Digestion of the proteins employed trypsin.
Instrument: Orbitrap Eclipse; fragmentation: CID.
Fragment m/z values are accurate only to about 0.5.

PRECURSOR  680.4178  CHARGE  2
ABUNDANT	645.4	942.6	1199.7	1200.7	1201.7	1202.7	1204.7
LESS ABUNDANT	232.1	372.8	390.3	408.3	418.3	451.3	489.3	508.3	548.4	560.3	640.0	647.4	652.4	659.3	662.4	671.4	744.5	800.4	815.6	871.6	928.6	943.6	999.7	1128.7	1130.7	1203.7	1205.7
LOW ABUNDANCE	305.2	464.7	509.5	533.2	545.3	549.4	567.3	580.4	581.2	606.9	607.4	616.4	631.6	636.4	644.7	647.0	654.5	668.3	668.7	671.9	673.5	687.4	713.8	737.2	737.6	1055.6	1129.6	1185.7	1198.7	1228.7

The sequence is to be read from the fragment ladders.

The precursor, m/z 680.4178 with charge state 2+, has neutral mass 1358.821 Da.

The y series goes from the C-terminus, and its starting value is water plus a proton (19.018):
y2 232.1: +213.1 = a gap that fits G + R, or N + V (order open)
y(n) 545.3: +313.2 = residues left unassigned
y(n) 616.4: +71.1 = A
y(n) 687.4: +71.0 = A
y(n) 800.4: +113.0 = L/I
y(n) 871.6: +71.2 = A
y(n) 942.6: +71.0 = A
Beyond the last y ion, up to the whole peptide (MH+): 417.2 = L/I with the terminal +304.21

Stepping through the b ions from the N-terminus, beginning from a proton (1.007):
b1 418.3: +417.3 = L/I with the terminal +304.21
b2 489.3: +71.0 = A
b3 560.3: +71.0 = A
b4 673.5: +113.2 = L/I
b5 744.5: +71.0 = A
b6 815.6: +71.1 = A
b7 928.6: +113.0 = L/I
b8 999.7: +71.1 = A
b9 1128.7: +129.0 = E
b10 1185.7: +57.0 = G
Gap from the last b ion to MH+ - H2O: 156.1 = R

The peptide in the match is (tmtpro)-LAALAALAEGR, at 1358.821 Da by calculation. Note that the steps do not separate L from I.

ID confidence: 99%
Annotation: y2 232.1, y5 545.3, y6 616.4, y7 687.4, y8 800.4, y9 871.6, y10 942.6, b1 418.3, b2 489.3, b3 560.3, b4 673.5, b5 744.5, b6 815.6, b7 928.6, b8 999.7, b9 1128.7, b10 1185.7, a1 390.3, precursor-H2O++ 671.4, y10 isotope 943.6, b9 isotope 1129.6